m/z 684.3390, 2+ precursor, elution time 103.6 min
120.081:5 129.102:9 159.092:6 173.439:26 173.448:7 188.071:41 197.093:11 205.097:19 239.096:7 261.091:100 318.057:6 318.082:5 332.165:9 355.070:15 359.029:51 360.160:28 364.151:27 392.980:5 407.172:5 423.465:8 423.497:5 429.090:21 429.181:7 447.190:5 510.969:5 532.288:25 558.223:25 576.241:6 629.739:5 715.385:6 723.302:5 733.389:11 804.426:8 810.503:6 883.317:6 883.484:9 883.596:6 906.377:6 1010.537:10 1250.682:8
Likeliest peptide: (ac)-AM(ox)VSEFLKQAW
Chance of being right: 99%
Alternative assignments: none found
Calculated monoisotopic mass: 1366.6591 Da | Precursor mass error: +3.2 ppm | Bonds covered: 6 of 10 | Protein match: Annexin A1 (ANXA1, P04083) | Position in protein: 2-12 | Species: Homo sapiens | Precursor neutral mass: 1366.663 Da | Order not fixed by the main ion series: A1-M2, E5-F6, K8-A10
Peak identities:
Imm-F: 120.081
Imm-W: 159.092
b(2)-CH4SO: 197.093
y(1): 205.097
b(2): 261.091
a(3): 332.165
b(3): 360.160
internal SEF: 364.151
b(4)-H2O: 429.181
b(4): 447.190
y(4): 532.288
b(5)-H2O: 558.223
b(6): 723.302

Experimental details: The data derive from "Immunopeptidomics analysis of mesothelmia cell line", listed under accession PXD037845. Sample origin: Homo sapiens. Digestion enzyme: none used. Run on Orbitrap Fusion.